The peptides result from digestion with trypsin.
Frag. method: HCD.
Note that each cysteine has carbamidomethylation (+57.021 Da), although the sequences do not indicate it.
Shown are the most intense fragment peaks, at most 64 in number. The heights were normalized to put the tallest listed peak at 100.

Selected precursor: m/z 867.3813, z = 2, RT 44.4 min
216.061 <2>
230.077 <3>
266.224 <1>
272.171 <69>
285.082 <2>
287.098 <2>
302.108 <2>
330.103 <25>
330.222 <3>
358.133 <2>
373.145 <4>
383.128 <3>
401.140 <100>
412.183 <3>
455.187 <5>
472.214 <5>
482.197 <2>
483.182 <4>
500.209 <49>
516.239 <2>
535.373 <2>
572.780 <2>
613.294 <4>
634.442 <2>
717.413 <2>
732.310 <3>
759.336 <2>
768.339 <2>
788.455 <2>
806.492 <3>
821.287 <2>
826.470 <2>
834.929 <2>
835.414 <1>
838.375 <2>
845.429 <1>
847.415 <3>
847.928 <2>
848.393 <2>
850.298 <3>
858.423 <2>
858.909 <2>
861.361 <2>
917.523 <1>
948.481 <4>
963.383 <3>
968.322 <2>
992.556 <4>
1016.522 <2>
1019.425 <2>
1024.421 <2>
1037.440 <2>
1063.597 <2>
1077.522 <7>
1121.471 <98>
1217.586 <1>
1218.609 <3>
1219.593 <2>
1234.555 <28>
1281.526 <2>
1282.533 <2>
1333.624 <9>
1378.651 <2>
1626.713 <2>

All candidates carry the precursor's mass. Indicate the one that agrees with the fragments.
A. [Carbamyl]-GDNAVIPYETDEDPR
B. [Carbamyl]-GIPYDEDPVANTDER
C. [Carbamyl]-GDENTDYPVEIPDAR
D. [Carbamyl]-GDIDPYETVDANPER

Option A, [Carbamyl]-GDNAVIPYETDEDPR. How many b and y ions match? 13 for A, 0 for B, 1 for C and 1 for D.

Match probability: 0.99
Interpreted peaks:
m/z 216.061: b2
m/z 230.077: internal DN
m/z 272.171: y2
m/z 302.108: a3
m/z 330.103: b3
m/z 373.145: a4
m/z 383.128: b4-H2O
m/z 401.140: b4
m/z 472.214: a5
m/z 482.197: b5-H2O
m/z 483.182: b5-NH3
m/z 500.209: b5
m/z 516.239: y4
m/z 613.294: b6
m/z 732.310: y6
m/z 861.361: y7
m/z 1024.421: y8
m/z 1121.471: y9
m/z 1234.555: y10
m/z 1333.624: y11